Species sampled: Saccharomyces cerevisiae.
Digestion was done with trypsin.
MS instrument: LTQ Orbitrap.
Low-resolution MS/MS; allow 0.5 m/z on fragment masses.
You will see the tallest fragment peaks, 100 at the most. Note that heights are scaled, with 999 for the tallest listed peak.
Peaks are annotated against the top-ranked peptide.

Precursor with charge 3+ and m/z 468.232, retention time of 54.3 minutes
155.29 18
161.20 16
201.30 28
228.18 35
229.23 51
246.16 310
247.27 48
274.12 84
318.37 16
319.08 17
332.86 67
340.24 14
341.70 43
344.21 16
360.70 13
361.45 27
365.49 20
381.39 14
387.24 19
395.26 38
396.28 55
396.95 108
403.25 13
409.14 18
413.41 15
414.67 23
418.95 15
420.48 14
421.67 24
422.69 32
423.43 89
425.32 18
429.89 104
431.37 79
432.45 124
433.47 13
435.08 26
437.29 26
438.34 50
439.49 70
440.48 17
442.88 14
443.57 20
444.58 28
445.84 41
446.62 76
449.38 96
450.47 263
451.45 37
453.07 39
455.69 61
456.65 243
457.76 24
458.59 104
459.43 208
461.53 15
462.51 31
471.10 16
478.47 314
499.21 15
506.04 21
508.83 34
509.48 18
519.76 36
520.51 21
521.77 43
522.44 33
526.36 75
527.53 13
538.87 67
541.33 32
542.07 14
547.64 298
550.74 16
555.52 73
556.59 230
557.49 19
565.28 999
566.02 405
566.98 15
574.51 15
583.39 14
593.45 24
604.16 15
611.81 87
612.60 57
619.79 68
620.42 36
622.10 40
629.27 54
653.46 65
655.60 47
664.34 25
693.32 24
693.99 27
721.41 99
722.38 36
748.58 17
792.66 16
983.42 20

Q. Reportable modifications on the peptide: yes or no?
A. Yes, it carries carbamidomethylation on C1.

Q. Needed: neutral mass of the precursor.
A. 1401.674 Da, calculated as (m/z − 1.00728) × 3.

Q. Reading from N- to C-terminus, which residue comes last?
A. Lysine, symbol K.

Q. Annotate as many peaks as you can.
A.
| m/z | ion |
|---|---|
| 721.41 | y6 |
| 429.89 | y7++ +H |
| 478.47 | y8++ +P |
| 521.77 | y9++ +S |
| 565.28 | y10++ +S |
| 274.12 | b2 +C[Carbamidomethyl]I |
| 341.70 | b6++ |
| 246.16 | a2 |
| 722.38 | y6 M+1 |

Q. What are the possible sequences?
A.
* C[Carbamidomethyl]ISSPHFQVAEK, 99%

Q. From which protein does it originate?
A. Serine/threonine-protein phosphatase 2A 56 kDa regulatory subunit delta isoform (RTS1, P38903), residues 583 to 594.

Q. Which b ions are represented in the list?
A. b2 and b6.